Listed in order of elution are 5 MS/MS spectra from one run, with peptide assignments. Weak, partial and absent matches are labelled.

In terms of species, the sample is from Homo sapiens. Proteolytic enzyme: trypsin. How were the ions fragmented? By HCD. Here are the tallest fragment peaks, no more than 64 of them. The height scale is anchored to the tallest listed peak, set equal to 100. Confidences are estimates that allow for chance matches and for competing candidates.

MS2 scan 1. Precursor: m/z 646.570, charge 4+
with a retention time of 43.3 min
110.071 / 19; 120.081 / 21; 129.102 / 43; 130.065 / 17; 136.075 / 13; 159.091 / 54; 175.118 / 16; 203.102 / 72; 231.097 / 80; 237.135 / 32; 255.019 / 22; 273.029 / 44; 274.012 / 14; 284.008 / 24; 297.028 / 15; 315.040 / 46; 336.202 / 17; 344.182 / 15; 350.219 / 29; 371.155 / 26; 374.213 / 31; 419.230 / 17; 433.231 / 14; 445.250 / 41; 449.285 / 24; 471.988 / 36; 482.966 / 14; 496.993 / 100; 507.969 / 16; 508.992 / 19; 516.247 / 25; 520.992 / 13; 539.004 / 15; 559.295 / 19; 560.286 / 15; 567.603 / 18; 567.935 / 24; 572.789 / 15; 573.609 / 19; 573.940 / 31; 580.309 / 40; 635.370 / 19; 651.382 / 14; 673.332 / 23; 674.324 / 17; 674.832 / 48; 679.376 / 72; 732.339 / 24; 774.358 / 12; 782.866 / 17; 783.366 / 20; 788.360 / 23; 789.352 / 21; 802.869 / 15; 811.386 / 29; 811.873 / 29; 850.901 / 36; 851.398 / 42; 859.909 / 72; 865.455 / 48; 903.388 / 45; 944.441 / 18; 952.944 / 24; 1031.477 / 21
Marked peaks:
imm. H 110.071
imm. F 120.081
imm. W 159.091
y1 175.118
a2 203.102
b2 231.097
internal VH 237.135
internal VHV 336.202
b3 344.182
internal IVH 350.219
internal PGTD 371.155
y3 374.213
b7^2 433.231
y4 445.250
internal IVHV 449.285
y9^2 516.247
y5 559.295
y10^2 572.789
y16^3 573.609
y16^3 iso1 573.940
b5 580.309
a6 651.382
y6 673.332
y12^2 674.832
b6 679.376
y13^2 732.339
y14-NH3^2 774.358
y14^2 782.866
y14^2 iso1 783.366
y7 788.360
y15-NH3^2 802.869
y15^2 811.386
y16-H2O^2 850.901
y16-NH3^2 851.398
y16^2 859.909
b7 865.455
y8 903.388
y17-NH3^2 944.441
y17^2 952.944
y9 1031.477
Call: TEIVHVWPGTDGFLKDN(+0.98)NNAAQR
Certainty: low
Alternatives: TEIVHVWPGTDGFLKDNN(+0.98)NAAQR [very low]; TEIVHVWPGTDGFLKDNNN(+0.98)AAQR [very low]
Localization is not certain.
Neutral mass: 2582.251 Da

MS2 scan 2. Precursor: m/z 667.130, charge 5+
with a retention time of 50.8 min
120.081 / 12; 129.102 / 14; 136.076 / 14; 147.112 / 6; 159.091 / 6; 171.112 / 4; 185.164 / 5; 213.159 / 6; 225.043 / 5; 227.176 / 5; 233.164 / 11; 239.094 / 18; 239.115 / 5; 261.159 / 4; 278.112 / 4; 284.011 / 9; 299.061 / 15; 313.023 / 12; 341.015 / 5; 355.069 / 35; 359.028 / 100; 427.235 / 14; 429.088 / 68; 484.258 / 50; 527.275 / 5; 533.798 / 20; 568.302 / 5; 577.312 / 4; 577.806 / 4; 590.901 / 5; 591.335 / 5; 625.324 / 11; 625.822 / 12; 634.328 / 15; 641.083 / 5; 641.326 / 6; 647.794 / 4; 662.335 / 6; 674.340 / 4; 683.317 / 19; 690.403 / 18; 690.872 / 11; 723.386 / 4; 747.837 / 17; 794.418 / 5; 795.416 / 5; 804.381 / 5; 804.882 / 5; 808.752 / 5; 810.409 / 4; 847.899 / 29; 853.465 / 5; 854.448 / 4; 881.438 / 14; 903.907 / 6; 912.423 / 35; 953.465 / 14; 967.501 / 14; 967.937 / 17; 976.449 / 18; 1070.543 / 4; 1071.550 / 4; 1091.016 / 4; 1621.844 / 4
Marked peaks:
y1-H2O 129.102
imm. Y 136.076
y1 147.112
internal YN 278.112
b7^2 427.235
b8^2 484.258
b9^2 533.798
b10-H2O^2 568.302
b10^2 577.312
b5 591.335
b11-H2O^2 625.324
b11-NH3^2 625.822
b11^2 634.328
y10^2 647.794
y11^2 683.317
b6 690.403
b12^2 690.872
y12^2 747.837
y13^2 804.381
y13^2 iso1 804.882
b14-H2O^2 810.409
y14^2 847.899
b7 853.465
y15-NH3^2 903.907
y15^2 912.423
b8 967.501
y16-NH3^2 967.937
y16^2 976.449
Call: RHPVTVYNVSNLQESLEAEEMDEETKRK
Certainty: very high
Mods: none
Share of listed intensity explained: 47%
Neutral mass: 3330.614 Da

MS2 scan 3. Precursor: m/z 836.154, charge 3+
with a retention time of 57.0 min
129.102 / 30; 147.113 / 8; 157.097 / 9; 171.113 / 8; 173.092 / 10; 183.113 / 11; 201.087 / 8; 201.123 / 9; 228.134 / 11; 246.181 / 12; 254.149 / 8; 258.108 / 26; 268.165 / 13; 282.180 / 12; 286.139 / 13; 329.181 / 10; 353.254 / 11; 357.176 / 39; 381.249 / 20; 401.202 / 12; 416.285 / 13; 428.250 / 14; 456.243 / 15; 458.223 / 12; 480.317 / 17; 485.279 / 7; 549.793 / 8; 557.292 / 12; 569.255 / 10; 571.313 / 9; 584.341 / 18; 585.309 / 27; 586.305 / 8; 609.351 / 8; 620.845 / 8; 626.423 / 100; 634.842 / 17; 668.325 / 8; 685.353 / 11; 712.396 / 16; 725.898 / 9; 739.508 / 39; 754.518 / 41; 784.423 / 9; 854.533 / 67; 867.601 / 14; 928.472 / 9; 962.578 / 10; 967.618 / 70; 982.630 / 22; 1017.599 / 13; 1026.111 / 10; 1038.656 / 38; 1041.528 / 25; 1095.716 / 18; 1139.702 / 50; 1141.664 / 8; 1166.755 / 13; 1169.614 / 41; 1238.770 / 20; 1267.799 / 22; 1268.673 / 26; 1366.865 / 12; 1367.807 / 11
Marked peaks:
y1-H2O 129.102
y1 147.113
internal VG 157.097
internal AV 171.113
internal TA 173.092
internal VT-H2O 183.113
internal EA 201.087
internal VT 201.123
internal VQ 228.134
y2 246.181
internal GEA 258.108
b3-NH3 268.165
internal VGE 286.139
internal VGEA 357.176
internal IPLG 381.249
internal TAID 401.202
y4 416.285
internal QN(+0.98)TL 458.223
internal PLGLV 480.317
b11^2 549.793
b6 584.341
b12^2 585.309
y6 626.423
b13^2 634.842
b7 712.396
b15-H2O^2 725.898
y7 739.508
y8 854.533
b9 928.472
y9 967.618
y10 1038.656
y11 1139.702
b12 1169.614
y12 1238.770
b13 1268.673
Call: KVGEAVQN(+0.98)TLGAVVTAIDIPLGLVK
Certainty: high
Mods: deamidation on N8
Share of listed intensity explained: 69%
Neutral mass: 2505.440 Da

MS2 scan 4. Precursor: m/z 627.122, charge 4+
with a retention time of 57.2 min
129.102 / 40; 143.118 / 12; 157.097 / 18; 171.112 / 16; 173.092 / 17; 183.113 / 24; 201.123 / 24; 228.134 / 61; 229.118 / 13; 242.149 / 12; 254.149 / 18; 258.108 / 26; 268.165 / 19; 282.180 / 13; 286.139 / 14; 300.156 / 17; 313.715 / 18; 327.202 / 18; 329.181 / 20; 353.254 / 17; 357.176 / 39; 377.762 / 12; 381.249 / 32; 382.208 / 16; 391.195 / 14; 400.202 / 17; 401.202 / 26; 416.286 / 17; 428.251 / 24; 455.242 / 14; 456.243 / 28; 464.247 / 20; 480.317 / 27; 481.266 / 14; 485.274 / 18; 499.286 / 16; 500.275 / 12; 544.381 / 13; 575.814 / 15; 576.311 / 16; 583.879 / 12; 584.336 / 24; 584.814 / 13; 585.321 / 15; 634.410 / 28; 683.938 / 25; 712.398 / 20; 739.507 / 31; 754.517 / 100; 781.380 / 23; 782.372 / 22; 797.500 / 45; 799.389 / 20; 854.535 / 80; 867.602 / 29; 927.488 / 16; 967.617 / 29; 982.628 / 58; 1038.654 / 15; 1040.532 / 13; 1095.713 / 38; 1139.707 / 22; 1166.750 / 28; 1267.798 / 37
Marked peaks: none
Call: none found
Neutral mass: 2504.459 Da

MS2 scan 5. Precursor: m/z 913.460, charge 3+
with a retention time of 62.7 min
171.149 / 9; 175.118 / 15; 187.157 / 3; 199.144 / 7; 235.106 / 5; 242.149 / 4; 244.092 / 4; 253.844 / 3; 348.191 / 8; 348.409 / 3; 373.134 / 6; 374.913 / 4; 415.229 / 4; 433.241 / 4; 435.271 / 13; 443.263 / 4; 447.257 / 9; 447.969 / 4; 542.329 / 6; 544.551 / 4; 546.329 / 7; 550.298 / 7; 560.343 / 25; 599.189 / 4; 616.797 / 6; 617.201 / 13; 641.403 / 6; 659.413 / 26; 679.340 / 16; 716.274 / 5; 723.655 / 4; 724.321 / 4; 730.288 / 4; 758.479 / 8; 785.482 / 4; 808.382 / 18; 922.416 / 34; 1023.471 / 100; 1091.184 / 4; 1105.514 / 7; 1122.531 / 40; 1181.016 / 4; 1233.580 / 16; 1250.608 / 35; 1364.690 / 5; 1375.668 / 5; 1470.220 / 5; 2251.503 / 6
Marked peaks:
a2 171.149
y1 175.118
b2 199.144
internal SF 235.106
internal IQ 242.149
internal EN 244.092
internal SFL 348.191
internal ENE 373.134
b4-H2O 415.229
b4 433.241
y3 435.271
internal VSFL 447.257
b5 546.329
y4 550.298
y10-H2O^2 616.797
b6-H2O 641.403
b6 659.413
y5 679.340
b7 758.479
y6 808.382
y7 922.416
y8 1023.471
y9-NH3 1105.514
y9 1122.531
y10-NH3 1233.580
y10 1250.608
Call: VVSFLLVDENEEIQVTNEEDFIR as its M+1 isotope
Certainty: high
Mods: none
Share of listed intensity explained: 77%
Neutral mass: 2737.358 Da (M+1 peak)